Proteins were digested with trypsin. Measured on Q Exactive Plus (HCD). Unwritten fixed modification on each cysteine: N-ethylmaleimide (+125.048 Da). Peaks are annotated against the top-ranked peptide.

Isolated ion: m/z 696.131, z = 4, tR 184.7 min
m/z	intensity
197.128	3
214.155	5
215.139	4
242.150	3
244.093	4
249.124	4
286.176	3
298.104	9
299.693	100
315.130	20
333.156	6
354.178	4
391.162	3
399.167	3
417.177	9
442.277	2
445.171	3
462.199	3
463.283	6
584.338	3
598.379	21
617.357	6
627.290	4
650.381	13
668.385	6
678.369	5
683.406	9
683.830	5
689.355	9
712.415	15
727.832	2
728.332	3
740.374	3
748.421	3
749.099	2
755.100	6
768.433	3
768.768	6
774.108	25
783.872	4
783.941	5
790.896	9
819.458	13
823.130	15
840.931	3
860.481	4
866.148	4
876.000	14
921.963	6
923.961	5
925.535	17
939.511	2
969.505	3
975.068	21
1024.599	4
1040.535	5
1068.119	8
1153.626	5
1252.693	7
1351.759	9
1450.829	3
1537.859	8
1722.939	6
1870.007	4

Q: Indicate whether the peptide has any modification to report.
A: None.

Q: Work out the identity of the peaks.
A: 598.38 = y5; 299.69 = y5^2; 463.28 = y8^2 +VLD; 748.42 = y13^2; 783.94 = y14^2 +A; 819.46 = y15^2 +A; 876.00 = y16^2 +I; 584.34 = y16^3; 925.54 = y17^2 +V; 617.36 = y17^3; 975.07 = y18^2 +V; 650.38 = y18^3; 1024.60 = y19^2 +V; 683.41 = y19^3; 1068.12 = y20^2 +S; 712.42 = y20^3; 755.10 = y21^3 +Q; 774.11 = y22^3 +G; 823.13 = y23^3 +F; 866.15 = y24^3 +E; 678.37 = y25^4 +N; 315.13 = b3 +ANE; 462.20 = b4 +F; 298.10 = b3-NH3; 445.17 = b4-NH3; 969.51 = b19-H2O^2; 244.09 = internal NE; 286.18 = internal SVV; 333.16 = internal FGQ; 391.16 = internal NEF

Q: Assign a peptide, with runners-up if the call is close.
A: ANEFGQSVVVIAATTRPDVLDPGLRR
Confidence in the match: 0.99
Alternative assignments: nothing close